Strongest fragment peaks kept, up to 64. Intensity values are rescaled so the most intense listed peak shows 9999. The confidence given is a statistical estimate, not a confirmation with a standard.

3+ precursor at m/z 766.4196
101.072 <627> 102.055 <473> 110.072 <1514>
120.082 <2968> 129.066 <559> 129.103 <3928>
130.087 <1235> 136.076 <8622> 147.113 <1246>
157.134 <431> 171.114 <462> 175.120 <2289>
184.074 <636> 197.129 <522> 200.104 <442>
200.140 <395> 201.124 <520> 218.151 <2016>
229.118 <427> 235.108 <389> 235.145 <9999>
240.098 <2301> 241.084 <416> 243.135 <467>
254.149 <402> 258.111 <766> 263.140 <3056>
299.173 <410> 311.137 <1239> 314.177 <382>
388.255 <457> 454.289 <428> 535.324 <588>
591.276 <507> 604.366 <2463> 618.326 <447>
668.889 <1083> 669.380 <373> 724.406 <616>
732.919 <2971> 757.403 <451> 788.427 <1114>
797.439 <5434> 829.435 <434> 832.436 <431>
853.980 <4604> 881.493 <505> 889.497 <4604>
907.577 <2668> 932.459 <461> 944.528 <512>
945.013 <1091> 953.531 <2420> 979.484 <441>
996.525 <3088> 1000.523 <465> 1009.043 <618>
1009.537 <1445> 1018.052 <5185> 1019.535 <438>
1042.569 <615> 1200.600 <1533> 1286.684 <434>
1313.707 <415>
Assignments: 101.072 imm(Q), 102.055 imm(E), 136.076 imm(Y), 171.114 internal GL, 175.120 y1, 200.104 internal QA, 201.124 internal VE-CO, 229.118 internal VE, 235.145 a2, 240.098 internal EQ-H2O, 243.135 internal IE, 258.111 internal EQ, 263.140 b2, 314.177 y3-NH3, 454.289 y9²⁺, 591.276 b5, 604.366 y12²⁺, 668.889 y13²⁺, 724.406 y14-NH3²⁺, 732.919 y14²⁺, 788.427 y15-H2O²⁺, 797.439 y15²⁺, 853.980 y16²⁺, 889.497 y17²⁺, 907.577 y9, 944.528 y18-H2O²⁺, 945.013 y18-NH3²⁺, 953.531 y18²⁺, 1009.043 y19-H2O²⁺, 1009.537 y19-NH3²⁺, 1018.052 y19²⁺
Top candidate: YVEQAIEQEGSRPPGLLVVGR (90%)
PTMs: none
Molecular formula: C101H165N29O32
Mass error: +8.4 ppm
Explained intensity: 70%
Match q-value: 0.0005
Protein's organism: Neurospora crassa
Order not fixed by the main ion series: Y1-V2, G10-R12, P13-G20

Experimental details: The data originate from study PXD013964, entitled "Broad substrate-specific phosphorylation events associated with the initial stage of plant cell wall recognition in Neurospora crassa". The sample was prepared from Neurospora crassa. The sample: strain: FGSC 2489; genotype: wild type; medium: Vogel's salts, pre-grown on 2% sucrose; treatment: D-xylose; dose: 2 mM; time: 2 minute. The peptides result from digestion with trypsin. Instrument for these spectra: Q Exactive.